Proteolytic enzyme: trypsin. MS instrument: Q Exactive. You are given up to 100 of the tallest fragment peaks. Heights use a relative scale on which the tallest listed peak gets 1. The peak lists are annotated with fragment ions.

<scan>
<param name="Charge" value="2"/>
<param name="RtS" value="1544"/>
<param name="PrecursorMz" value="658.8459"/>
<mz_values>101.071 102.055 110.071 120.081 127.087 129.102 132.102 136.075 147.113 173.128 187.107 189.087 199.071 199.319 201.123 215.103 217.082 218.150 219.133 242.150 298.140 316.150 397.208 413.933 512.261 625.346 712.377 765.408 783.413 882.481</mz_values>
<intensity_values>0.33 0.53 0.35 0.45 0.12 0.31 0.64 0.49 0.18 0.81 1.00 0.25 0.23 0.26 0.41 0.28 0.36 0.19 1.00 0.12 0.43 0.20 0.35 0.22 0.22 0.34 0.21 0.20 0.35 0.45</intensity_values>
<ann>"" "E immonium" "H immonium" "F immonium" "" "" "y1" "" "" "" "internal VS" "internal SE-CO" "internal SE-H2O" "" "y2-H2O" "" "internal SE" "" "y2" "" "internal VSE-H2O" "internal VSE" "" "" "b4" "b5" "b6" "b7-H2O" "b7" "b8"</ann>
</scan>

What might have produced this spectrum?
LFNHLSAVSESI (99%)

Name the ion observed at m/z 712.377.
Identity of m/z 712.377: b6 - the first 6 residues (LFNHLS), charge 1+.

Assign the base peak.
What appears at m/z 219.133 is y2, namely the last 2 residues (SI), charge 1+.